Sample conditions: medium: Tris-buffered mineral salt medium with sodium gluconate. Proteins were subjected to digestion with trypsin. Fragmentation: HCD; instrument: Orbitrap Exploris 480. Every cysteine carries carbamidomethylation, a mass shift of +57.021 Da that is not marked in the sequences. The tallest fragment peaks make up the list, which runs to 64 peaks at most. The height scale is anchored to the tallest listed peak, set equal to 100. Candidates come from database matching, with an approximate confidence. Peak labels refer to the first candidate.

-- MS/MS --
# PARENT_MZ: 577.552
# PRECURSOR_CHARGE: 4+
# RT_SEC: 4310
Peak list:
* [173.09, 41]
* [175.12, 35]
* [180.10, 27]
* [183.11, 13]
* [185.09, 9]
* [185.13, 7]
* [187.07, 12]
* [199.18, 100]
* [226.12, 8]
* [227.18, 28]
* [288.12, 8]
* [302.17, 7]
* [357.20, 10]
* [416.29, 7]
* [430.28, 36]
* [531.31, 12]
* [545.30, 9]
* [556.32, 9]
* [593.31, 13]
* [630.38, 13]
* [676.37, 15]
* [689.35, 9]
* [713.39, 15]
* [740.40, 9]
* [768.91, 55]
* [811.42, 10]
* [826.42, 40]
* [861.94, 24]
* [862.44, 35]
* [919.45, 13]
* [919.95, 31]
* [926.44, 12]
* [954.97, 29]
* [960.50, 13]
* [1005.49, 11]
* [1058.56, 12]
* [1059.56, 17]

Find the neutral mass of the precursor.
The calculation (m/z − 1.00728) × 4 returns 2306.179 Da.

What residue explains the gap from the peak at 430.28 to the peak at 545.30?
That is a gap of 115.02, so it matches aspartate (D) (residue mass 115.03).

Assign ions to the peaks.
a2+ = 199.18, y14++ = 768.91, int. AT = 173.09, y15++ = 826.42, y4+ = 430.28, y1+ = 175.12, y16++ iso1 = 862.44, y18++ = 954.97, b2+ = 227.18, y16++ = 861.94, y7+ = 713.39, y12++ = 676.37, y17++ = 919.45, y10+ = 1058.56, int. AD = 187.07, y19++ = 1005.49, y7++ = 357.20, y13++ = 740.40, y5+ = 545.30, int. TAD = 288.12, int. IA = 185.13

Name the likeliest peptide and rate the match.
LIATADADGQHRPFTPADALAR (near certain, 99%)

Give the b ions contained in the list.
b2.